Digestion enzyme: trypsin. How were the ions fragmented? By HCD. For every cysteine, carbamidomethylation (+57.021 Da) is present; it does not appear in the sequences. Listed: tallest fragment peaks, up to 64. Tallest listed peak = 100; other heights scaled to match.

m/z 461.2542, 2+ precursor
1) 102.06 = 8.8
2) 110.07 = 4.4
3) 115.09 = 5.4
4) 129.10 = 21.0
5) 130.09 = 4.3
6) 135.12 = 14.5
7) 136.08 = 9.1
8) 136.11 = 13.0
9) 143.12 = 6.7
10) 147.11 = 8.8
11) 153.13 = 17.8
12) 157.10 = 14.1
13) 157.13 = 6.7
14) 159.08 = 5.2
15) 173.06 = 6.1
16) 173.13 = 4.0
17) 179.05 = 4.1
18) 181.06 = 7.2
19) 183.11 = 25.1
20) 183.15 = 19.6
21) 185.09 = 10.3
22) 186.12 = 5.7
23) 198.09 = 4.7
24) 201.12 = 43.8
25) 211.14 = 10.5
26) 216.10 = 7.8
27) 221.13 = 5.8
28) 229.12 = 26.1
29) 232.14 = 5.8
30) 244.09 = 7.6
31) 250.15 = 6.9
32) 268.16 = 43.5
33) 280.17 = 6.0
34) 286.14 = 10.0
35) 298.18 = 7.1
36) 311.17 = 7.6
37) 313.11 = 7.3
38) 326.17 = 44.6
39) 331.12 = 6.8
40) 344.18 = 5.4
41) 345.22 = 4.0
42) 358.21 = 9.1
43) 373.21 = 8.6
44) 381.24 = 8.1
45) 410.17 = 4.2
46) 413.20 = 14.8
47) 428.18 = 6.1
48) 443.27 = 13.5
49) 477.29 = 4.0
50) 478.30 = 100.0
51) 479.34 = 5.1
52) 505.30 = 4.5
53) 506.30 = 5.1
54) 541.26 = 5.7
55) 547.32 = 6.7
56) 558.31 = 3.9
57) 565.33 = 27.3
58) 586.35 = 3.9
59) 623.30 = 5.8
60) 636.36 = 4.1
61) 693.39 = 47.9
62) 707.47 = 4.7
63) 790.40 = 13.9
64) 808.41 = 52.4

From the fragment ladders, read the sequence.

The precursor has m/z 461.2542 and charge 2+, which gives a neutral mass of 920.494 Da.

The y series goes from the C-terminus, and its starting value is water plus a proton (19.018):
y1 153.13: +134.11 = K(+6.02)
y2 268.16: +115.03 = D
y3 381.24: +113.08 = L/I
y4 478.30: +97.06 = P
y5 565.33: +87.03 = S
y6 636.36: +71.03 = A
y7 693.39: +57.03 = G
y8 808.41: +115.02 = D
Beyond the last y ion, up to the whole peptide (MH+): 113.09 = L/I

From the N-terminus, the b series, with one proton (1.007) as its origin:
b2 229.12: +228.11 = maybe D + L/I, or E + V, or M + P; order not shown
b3 286.14: +57.02 = G
b ion 541.26: +255.12 = an unread stretch
Delta mass, final b ion to full peptide (MH+ minus water): 362.23 = an unread stretch

Calculated mass 920.491 Da; matched peptide IDGASPLDK[Label:13C(6)]. Note that the steps do not separate L from I.

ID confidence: 99%
Annotated peaks: 153.13 -> y_1 | 268.16 -> y_2 | 381.24 -> y_3 | 478.30 -> y_4 | 565.33 -> y_5 | 636.36 -> y_6 | 693.39 -> y_7 | 808.41 -> y_8 | 229.12 -> b_2 | 286.14 -> b_3 | 541.26 -> b_6 | 135.12 -> y_1-H2O | 136.11 -> y_1-NH3 | 250.15 -> y_2-H2O | 547.32 -> y_5-H2O | 790.40 -> y_8-H2O | 201.12 -> a_2 | 157.10 -> int SP-CO | 159.08 -> int AS | 173.06 -> int DG | 183.15 -> int PL-CO | 185.09 -> int SP | 198.09 -> int GAS-H2O | 211.14 -> int PL | 216.10 -> int GAS | 244.09 -> int DGA | 280.17 -> int SPL-H2O | 298.18 -> int SPL | 326.17 -> int PLD | 331.12 -> int DGAS | 413.20 -> int SPLD